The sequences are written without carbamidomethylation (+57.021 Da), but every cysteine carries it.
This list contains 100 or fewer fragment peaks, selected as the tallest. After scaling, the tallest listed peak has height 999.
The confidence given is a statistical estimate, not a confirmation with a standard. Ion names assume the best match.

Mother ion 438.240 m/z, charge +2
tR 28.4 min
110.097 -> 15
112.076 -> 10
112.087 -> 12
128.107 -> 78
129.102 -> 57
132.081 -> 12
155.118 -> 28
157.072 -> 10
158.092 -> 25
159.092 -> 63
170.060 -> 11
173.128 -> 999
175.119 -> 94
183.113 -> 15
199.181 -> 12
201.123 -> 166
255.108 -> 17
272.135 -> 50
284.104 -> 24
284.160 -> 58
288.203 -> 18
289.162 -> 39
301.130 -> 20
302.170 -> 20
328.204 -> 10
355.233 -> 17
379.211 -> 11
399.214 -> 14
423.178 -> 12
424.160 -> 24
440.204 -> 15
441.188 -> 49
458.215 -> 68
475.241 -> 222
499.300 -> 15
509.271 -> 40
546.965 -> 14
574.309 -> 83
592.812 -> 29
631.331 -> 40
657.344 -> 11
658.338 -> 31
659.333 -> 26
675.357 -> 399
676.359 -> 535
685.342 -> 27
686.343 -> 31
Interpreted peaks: 175.119: y1 +R | 289.162: y2 +N | 475.241: y3 +W | 574.309: y4 +V | 675.357: y5 +T | 201.123: b2 +TV | 302.170: b3 +T | 158.092: y1-NH3 | 272.135: y2-NH3 | 458.215: y3-NH3 | 657.344: y5-H2O | 183.113: b2-H2O | 284.160: b3-H2O | 173.128: a2 | 301.130: internal WN | 112.087: immonium R-NH3 | 159.092: immonium W
Proposed sequence: TVTVWNR
Match confidence: very high
Modified residues: none | Calculated mass: 874.4661 Da | Bonds covered: 5 of 6 | From protein: Cytokine-like nuclear factor N-PAC (GLYR1, Q49A26) | Protein positions: 292-298 | Species: Homo sapiens | Neutral mass: 874.465 Da | Order taken from the database: T1-V2

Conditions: Sample organism: Homo sapiens. Peptide fragmentation: HCD.